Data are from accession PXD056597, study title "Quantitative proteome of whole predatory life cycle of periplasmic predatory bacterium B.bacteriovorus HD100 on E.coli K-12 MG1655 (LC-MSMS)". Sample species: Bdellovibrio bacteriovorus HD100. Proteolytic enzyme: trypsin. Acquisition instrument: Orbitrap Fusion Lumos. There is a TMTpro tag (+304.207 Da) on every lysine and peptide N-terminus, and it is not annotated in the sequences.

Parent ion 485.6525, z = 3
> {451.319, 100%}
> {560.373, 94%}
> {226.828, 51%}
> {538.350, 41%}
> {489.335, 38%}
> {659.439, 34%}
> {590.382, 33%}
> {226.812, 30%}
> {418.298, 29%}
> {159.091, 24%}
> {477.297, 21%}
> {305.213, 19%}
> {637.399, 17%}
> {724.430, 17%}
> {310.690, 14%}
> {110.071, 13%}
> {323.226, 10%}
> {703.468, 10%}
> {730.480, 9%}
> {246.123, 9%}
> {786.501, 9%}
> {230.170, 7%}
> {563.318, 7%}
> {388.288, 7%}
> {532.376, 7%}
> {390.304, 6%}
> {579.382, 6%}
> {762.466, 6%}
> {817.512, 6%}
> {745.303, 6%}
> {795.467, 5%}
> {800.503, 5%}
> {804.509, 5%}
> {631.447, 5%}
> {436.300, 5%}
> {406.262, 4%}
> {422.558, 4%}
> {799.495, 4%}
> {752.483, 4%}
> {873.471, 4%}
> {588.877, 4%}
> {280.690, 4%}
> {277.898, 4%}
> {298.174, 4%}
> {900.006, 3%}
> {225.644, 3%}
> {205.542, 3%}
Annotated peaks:
* 305.213 = cleaved tag
* 406.262 = b1
* 451.319 = y1
* 477.297 = b2
* 538.350 = y2
* 590.382 = b3
* 703.468 = b4
* 752.483 = y4
* 786.501 = b5-H2O
* 804.509 = b5
Sequence: TALLTLSK 99%
Elemental formula: C54[13C]14H121N11[15N]4O18; Calculated mass: 1453.9365 Da; Mass error: -0.6 ppm; Matched intensity: 33%; Bond coverage: 7 of 7; Species: Bdellovibrio bacteriovorus; Observed mass: 1453.936 Da
Probably co-isolated: IAAVASWK [z=3] - b2 489.335, b3 560.373, y2 637.399, b4 659.439, y3 724.430, b5 730.480, y4 795.467, b6 817.512